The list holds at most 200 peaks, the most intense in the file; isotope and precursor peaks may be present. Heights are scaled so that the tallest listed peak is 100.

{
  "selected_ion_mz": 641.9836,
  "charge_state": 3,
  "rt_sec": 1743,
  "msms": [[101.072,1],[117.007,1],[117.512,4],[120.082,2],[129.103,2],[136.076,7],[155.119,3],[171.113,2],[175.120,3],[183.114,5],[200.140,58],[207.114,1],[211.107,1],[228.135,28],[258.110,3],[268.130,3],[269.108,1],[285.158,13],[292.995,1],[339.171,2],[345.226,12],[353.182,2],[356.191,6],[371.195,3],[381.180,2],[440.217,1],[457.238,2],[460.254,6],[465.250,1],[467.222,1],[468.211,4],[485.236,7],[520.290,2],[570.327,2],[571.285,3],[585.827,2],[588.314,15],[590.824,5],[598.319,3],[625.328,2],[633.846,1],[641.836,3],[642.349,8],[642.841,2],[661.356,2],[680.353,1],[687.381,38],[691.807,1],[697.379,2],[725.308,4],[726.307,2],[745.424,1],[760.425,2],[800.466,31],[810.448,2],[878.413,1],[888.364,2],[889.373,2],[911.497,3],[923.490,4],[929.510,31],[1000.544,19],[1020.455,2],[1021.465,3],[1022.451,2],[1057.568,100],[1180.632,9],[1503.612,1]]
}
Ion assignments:
661.36 y6
760.43 y7 +V
923.49 y8 +Y
269.11 b2 +MH
725.31 b7
888.36 b8 +Y
129.10 y1-H2O
211.11 b4-H2O^2+
101.07 imm(Q)
136.08 imm(Y)
726.31 b7 M+1
889.37 b8 M+1
Peptide call: MHGLGNDYIYVDAISQK
ID confidence: strong, 90%
Runners-up: none
PTMs: none | Formula: C85H130N22O27S | Calculated monoisotopic mass: 1922.9196 Da | Precursor mass error: +4.8 ppm | Intensity explained: 6% | Source protein: Diaminopimelate epimerase (dapF, Q6LYS1) | Protein positions: 6-22
Probable co-eluting peptide: NLGAEIVQDGLR/2 at m/z 642.85, with y1 175.12, b2 228.14, b3 285.16, y3 345.23, y4 460.25, b5 485.24, y5 588.31, b6 598.32, y6 687.38, y7 800.47, y8 929.51, y9 1000.54, y10 1057.57

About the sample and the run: The study's record names Nitratidesulfovibrio vulgaris str. Hildenborough and Methanococcus maripaludis S2. Experimental condition: material: whole cells; medium: CCMA medium, anaerobic, 37 °C; time: stationary phase. Proteolysis: trypsin. How were the spectra acquired? On Orbitrap Exploris 480, using HCD.